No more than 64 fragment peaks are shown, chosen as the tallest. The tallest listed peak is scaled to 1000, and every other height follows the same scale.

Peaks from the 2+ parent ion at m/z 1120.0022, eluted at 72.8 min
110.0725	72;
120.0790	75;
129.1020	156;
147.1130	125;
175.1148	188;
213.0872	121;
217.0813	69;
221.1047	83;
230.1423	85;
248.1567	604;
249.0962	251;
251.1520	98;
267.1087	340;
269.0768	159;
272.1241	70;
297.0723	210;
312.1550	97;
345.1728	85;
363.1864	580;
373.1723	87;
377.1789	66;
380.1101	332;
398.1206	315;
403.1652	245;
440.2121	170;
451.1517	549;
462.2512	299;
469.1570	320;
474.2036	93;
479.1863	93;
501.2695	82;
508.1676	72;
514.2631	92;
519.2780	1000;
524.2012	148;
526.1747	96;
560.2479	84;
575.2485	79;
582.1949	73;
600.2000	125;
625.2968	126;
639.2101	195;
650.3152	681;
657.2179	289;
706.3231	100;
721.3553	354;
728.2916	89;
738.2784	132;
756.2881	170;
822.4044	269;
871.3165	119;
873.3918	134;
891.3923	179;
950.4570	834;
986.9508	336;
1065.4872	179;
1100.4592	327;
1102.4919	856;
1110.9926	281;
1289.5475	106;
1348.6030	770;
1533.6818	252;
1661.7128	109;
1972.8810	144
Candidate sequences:
- EHPDVQGQPADDPFETVSDR (confidence 0.90)
PTMs: none | Precursor mass error: +3.3 ppm | Explained intensity: 32% | Protein's organism: Gallus gallus | Precursor neutral mass: 2237.990 Da
Ion assignments:
* 110.0725 = imm H
* 120.0790 = imm F
* 249.0962 = b_2-H2O
* 267.1087 = b_2
* 312.1550 = internal-PDV
* 377.1789 = y_3
* 440.2121 = internal-PDVQ
* 479.1863 = b_4
* 560.2479 = b_5-H2O
* 625.2968 = internal-PDVQGQ
* 706.3231 = b_6
* 873.3918 = b_8-H2O
* 891.3923 = b_8
* 950.4570 = y_8
* 986.9508 = y_18++
* 1065.4872 = y_9
* 1110.9926 = prec-H2O++
* 1289.5475 = b_12
* 1348.6030 = y_12
* 1533.6818 = b_14
* 1661.7128 = y_15
* 1972.8810 = y_18

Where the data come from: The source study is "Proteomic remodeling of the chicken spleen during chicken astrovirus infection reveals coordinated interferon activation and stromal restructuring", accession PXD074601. The sample comes from Gallus gallus. Sample details: strain: specific-pathogen-free White Leghorn; material: spleen; time: 4 days post-infection. The digest was prepared with trypsin. Analysis was carried out on Q Exactive.